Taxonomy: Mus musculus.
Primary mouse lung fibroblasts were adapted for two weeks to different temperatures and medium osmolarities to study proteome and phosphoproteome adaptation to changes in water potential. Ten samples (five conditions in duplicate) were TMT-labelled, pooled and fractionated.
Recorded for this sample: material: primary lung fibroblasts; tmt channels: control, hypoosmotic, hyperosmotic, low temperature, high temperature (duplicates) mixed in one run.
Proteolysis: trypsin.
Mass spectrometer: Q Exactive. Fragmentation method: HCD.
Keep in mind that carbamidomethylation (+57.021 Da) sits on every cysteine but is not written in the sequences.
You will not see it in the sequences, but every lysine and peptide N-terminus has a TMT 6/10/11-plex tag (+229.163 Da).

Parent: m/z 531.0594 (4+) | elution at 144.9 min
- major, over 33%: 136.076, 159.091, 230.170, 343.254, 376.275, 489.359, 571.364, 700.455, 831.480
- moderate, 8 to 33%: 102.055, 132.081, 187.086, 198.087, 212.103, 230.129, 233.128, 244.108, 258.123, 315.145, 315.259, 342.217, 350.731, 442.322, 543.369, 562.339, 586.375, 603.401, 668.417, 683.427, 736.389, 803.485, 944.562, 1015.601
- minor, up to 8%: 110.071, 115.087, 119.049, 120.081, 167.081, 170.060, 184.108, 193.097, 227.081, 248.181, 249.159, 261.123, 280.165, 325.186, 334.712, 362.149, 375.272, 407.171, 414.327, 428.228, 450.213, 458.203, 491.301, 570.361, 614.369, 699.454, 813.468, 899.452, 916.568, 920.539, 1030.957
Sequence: IVEPYIAWGYPNLK [0.99]
Modifications: only the fixed ones; Calculated monoisotopic mass: 2120.2076 Da; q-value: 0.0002; Source protein: Large ribosomal subunit protein uL30 (Rpl7, P14148); Position in protein: 157-170
Peak identities: Imm-Y at 136.08, b(3) at 571.36, y(1) at 376.28, b(5) at 831.48, Imm-W at 159.09, y(4) at 700.46, tag ion at 230.17, y(2) at 489.36, b(1) at 343.25, b(2) at 442.32, internal PN at 212.10, y(3) at 603.40, b(4) at 668.42, internal AWG at 315.15, a(5) at 803.49, y(3)-NH3 at 586.38, internal AW at 258.12, y(4)^2+ at 350.73, internal WG at 244.11, y(4)-NH3 at 683.43, a(1) at 315.26, y(4)-NH3^2+ at 342.22, internal AW-CO at 230.13, b(7) at 1015.60, internal PY-CO at 233.13, a(3) at 543.37, b(6) at 944.56, Imm-E at 102.06, internal PN-CO at 184.11, y(6) at 920.54, internal PY at 261.12, a(2) at 414.33, internal IAWG at 428.23, b(5)-H2O at 813.47, a(6) at 916.57, internal PNL at 325.19, internal WGY at 407.17